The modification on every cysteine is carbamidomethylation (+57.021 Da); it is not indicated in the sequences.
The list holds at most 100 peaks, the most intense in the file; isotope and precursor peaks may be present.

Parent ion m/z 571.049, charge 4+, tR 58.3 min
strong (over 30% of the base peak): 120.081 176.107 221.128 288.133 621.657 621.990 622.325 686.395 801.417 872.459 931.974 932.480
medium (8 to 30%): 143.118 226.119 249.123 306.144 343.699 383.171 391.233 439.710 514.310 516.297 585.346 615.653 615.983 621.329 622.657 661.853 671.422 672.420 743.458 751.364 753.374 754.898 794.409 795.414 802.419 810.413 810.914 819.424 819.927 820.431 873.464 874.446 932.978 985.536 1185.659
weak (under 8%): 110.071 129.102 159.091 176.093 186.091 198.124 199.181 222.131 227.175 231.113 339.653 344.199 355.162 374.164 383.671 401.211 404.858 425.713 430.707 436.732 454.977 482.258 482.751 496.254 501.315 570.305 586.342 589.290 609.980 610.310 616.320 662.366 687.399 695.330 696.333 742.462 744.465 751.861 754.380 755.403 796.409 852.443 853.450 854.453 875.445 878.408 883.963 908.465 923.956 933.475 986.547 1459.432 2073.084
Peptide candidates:
  FTGLPQQ[+0.9840]WHSLLADTANRPK: good, 90%
  FTGLPQ[+0.9840]QWHSLLADTANRPK: speculative, 10%
PTMs: deamidation on Q7; Formula: C103H157N29O30; Species: Homo sapiens; Neutral mass: 2280.167 Da; Residues whose order the peaks leave open: F1-T2, P5-Q6, S10-L11, N17-K20
Labelled peaks (first sequence):
immonium H: 110.071
immonium F: 120.081
y1-H2O: 129.102
immonium W: 159.091
internal-PQ-CO: 198.124
internal-LL-CO: 199.181
a2: 221.128
a2 iso1: 222.131
internal-PQ: 226.119
internal-LL: 227.175
b2-H2O: 231.113
b2: 249.123
b3-H2O: 288.133
b3: 306.144
y6²⁺: 343.699
y6²⁺ iso1: 344.199
internal-PQQ[+0.9840]: 355.162
y7²⁺: 401.211
y8²⁺: 436.732
y4: 514.310
y5: 585.346
y16³⁺: 621.657
y16³⁺ iso1: 621.990
y16³⁺ iso2: 622.325
y16³⁺ iso3: 622.657
y12²⁺: 661.853
y6: 686.395
y6 iso1: 687.399
y13²⁺: 754.898
y13²⁺ iso1: 755.403
y7: 801.417
y7 iso1: 802.419
y14-H2O²⁺: 810.413
y14-NH3²⁺: 810.914
y14²⁺: 819.424
y14²⁺ iso1: 819.927
y14²⁺ iso2: 820.431
y8: 872.459
y8 iso1: 873.464
y15-H2O²⁺: 874.446
y16²⁺: 931.974
y16²⁺ iso1: 932.480
y16²⁺ iso2: 932.978
y16²⁺ iso3: 933.475
y9: 985.536
y9 iso1: 986.547
y11: 1185.659

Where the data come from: Biological source: Homo sapiens. The digestion used trypsin. Ion dissociation was performed by HCD.